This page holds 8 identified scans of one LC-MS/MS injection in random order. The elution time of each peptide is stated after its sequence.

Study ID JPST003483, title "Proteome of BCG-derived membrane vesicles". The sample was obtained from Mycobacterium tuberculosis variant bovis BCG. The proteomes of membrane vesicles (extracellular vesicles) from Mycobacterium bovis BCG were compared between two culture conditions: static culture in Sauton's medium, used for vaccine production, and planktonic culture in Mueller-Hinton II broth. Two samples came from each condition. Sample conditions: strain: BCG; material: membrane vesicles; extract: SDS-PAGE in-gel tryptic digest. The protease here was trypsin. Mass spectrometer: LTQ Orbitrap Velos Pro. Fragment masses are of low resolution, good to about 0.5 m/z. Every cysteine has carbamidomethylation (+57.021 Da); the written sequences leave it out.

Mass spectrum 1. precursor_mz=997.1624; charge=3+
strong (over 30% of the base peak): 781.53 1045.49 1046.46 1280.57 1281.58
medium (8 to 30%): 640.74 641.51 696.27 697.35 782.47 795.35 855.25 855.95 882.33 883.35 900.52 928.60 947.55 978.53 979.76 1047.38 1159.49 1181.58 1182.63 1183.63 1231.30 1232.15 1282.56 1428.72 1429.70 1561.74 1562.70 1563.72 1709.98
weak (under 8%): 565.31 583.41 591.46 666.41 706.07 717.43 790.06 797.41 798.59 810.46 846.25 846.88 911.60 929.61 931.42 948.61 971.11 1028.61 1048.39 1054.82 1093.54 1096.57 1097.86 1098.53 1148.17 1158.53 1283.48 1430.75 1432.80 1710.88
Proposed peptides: {"VSDVKPPSSPVTSFPALPSTLSVGDDSM(ox)R": 0.99}
Peak labels: 1280.57: y12 | 781.53: y15++ | 1045.49: b21-H2O++ | 882.33: y8 | 1561.74: y15 | 1428.72: b14 | 696.27: y6 | 640.74: y12++ | 1562.70: y15 M+1 | 947.55: b19++ | 1182.63: y23++ | 795.35: y7 | 1709.98: b17 | 1429.70: b14 M+1 | 1231.30: y24++ | 883.35: y8 M+1 | 855.95: b17++ | 810.46: b8 | 1093.54: b11 | 1098.53: b22++ | 790.06: b16-H2O++ | 1710.88: b17 M+1 | 1096.57: y10 | 1054.82: b21++
Eluted at 34.1 min

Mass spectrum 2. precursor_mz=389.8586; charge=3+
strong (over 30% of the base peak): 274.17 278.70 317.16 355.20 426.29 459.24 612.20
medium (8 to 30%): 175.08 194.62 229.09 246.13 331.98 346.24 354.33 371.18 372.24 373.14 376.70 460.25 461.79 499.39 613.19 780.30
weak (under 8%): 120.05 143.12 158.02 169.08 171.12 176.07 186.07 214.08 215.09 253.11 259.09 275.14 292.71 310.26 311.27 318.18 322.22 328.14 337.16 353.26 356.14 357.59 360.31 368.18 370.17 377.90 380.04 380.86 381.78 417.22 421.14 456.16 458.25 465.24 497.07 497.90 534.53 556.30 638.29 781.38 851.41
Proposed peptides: {"DHPDFPAAAAR": 0.99}
Peak labels: 355.20: b6++ | 612.20: b5 | 278.70: y6++ | 317.16: y3 | 459.24: y5 | 426.29: b8++ | 613.19: b5 M+1 | 175.08: y1 | 780.30: b7 | 371.18: y4-NH3 | 246.13: y2 | 461.79: b9++ | 229.09: y2-NH3 | 346.24: b6-H2O++ | 460.25: y5 M+1 | 194.62: y4++ | 781.38: b7 M+1 | 556.30: y6 | 158.02: y1-NH3 | 370.17: y4-H2O | 465.24: b4 | 458.25: y9++ | 253.11: b2 | 120.05: imm(F) | 851.41: b8
Eluted at 23.4 min

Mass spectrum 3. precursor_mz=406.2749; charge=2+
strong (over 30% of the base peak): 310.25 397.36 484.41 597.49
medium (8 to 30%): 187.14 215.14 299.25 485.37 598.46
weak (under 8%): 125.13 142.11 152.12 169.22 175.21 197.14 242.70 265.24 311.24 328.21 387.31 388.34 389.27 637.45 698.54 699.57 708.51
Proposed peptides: {"LTLPLVR": 0.99}
Peak labels: 484.41: y4 | 597.49: y5 | 397.36: p-H2O++ | 310.25: b3-H2O | 215.14: b2 | 299.25: y5++ | 187.14: a2 | 485.37: y4 M+1 | 598.46: y5 M+1 | 698.54: y6 | 328.21: b3 | 197.14: b2-H2O | 242.70: y4++ | 387.31: y3 | 175.21: y1 | 637.45: b6 | 699.57: y6 M+1
Eluted at 32.8 min

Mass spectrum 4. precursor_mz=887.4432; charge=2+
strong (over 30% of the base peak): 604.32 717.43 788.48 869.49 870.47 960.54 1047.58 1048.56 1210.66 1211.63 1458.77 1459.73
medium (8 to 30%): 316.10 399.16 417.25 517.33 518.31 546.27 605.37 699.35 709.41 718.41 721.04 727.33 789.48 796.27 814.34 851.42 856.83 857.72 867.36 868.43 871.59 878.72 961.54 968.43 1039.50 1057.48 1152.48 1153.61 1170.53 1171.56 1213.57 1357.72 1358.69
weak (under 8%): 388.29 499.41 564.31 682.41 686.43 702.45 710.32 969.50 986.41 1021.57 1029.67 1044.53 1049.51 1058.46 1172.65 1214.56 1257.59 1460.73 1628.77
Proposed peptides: {"WETFYSATALSEQLK": 0.99}
Peak labels: 1047.58: y10 | 1210.66: y11 | 604.32: y5 | 717.43: y6 | 788.48: y7 | 1048.56: y10 M+1 | 960.54: y9 | 1458.77: y13 | 1459.73: y13 M+1 | 1211.63: y11 M+1 | 721.04: y13-H2O++ | 1357.72: y12 | 605.37: y5 M+1 | 727.33: b5 | 1152.48: b10-H2O | 961.54: y9 M+1 | 718.41: y6 M+1 | 517.33: y4 | 789.48: y7 M+1 | 709.41: b5-H2O | 1358.69: y12 M+1 | 1039.50: b9-H2O | 1170.53: b10 | 867.36: b7-H2O | 878.72: p-H2O++ | 796.27: b6-H2O | 417.25: b3 | 546.27: b4-H2O | 699.35: a5 | 1153.61: b10-H2O M+1 | 316.10: b2 | 968.43: b8-H2O | 814.34: b6 | 399.16: b3-H2O | 1057.48: b9 | 1171.56: b10 M+1 | 1029.67: y10-H2O | 986.41: b8 | 388.29: y3 | 1257.59: b11 | 1058.46: b9 M+1 | 969.50: b8-H2O M+1 | 499.41: y4-H2O | 564.31: b4
Eluted at 36.2 min

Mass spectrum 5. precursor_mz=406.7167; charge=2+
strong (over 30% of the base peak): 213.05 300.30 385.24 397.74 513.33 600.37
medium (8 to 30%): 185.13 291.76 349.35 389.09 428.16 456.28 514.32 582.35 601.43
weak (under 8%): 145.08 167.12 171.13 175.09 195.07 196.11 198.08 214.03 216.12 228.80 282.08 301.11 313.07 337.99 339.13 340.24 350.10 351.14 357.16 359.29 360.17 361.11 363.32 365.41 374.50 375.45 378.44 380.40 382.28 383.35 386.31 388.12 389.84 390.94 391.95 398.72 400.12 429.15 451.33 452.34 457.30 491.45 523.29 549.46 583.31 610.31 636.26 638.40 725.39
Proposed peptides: {"DPSGAPLR": 0.99}
Peak labels: 397.74: p-H2O++ | 385.24: y3 | 513.33: y5 | 600.37: y6 | 300.30: b3 | 213.05: b2 | 428.16: b5 | 582.35: y6-H2O | 349.35: y7++ | 456.28: y4 | 291.76: y6-H2O++ | 185.13: a2 | 601.43: y6 M+1 | 514.32: y5 M+1 | 339.13: b4-H2O | 386.31: y3 M+1 | 195.07: b2-H2O | 357.16: b4 | 282.08: b3-H2O | 429.15: b5 M+1 | 175.09: y1 | 457.30: y4 M+1 | 638.40: b7 | 610.31: a7
Eluted at 20.0 min

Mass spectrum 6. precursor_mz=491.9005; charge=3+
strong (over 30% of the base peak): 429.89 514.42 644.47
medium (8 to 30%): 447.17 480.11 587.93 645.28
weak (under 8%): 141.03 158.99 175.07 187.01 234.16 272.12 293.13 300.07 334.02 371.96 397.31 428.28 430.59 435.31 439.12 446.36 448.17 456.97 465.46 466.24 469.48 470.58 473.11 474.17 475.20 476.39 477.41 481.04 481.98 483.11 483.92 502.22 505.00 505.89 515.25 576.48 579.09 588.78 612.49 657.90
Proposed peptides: {"GELM(ox)PHYQQAQR": 0.99}
Peak labels: 644.47: y10++ | 514.42: y8++ | 429.89: y10+++ | 587.93: y9++ | 447.17: b4 | 187.01: b2 | 473.11: y11+++ | 300.07: b3 | 158.99: a2 | 448.17: b4 M+1
Eluted at 20.2 min

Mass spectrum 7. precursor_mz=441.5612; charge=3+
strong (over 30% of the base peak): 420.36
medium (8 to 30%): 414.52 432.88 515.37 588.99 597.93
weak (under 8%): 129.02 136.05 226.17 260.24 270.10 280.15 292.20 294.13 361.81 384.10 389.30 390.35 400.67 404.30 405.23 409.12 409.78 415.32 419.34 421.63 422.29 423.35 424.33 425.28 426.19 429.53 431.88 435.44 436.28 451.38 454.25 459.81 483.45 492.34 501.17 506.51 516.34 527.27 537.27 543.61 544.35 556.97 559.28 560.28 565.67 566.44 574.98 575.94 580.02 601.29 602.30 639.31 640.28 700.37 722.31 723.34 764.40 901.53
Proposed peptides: {"RLPSM(ox)YHQFK": 0.99}
Peak labels: 515.37: b8++ | 588.99: b9++ | 559.28: y4 | 722.31: y5 | 601.29: b5 | 422.29: y3 | 280.15: y4++ | 405.23: y3-NH3 | 723.34: y5 M+1 | 292.20: b5-H2O++ | 361.81: y5++ | 454.25: b4 | 764.40: b6 | 436.28: b4-H2O | 294.13: y2 | 602.30: b5 M+1 | 560.28: y4 M+1
Eluted at 21.0 min

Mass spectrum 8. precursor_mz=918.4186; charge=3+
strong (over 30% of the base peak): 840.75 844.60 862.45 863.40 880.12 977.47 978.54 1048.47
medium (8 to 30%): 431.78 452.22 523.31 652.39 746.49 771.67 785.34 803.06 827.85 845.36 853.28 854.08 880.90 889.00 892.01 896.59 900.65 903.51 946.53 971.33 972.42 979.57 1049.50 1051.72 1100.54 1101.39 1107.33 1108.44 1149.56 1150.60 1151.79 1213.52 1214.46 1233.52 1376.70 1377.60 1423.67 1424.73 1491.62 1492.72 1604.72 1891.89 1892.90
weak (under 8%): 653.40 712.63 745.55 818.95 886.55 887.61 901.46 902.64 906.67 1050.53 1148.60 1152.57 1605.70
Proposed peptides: {"TDPLDDQWELYDLTADPIEAYNR": 0.99}
Peak labels: 880.12: b15-H2O++ | 977.47: y8 | 862.45: y7 | 978.54: y8 M+1 | 844.60: b14-H2O++ | 1048.47: y9 | 863.40: y7 M+1 | 1233.52: b21++ | 1049.50: y9 M+1 | 889.00: b15++ | 1213.52: b10 | 652.39: y5 | 1149.56: y10 | 1100.54: b9 | 803.06: b13++ | 1376.70: b11 | 853.28: b14++ | 1150.60: y10 M+1 | 1214.46: b10 M+1 | 785.34: b7 | 1051.72: b18++ | 523.31: y4 | 971.33: b8 | 1491.62: b12 | 1892.90: b16 M+1 | 431.78: y7++ | 892.01: y15++ | 1101.39: b9 M+1 | 1604.72: b13 | 1891.89: b16 | 746.49: b12++ | 827.85: y14++ | 946.53: b16++ | 452.22: y3 | 972.42: b8 M+1 | 1492.72: b12 M+1 | 1605.70: b13 M+1 | 653.40: y5 M+1
Eluted at 40.5 min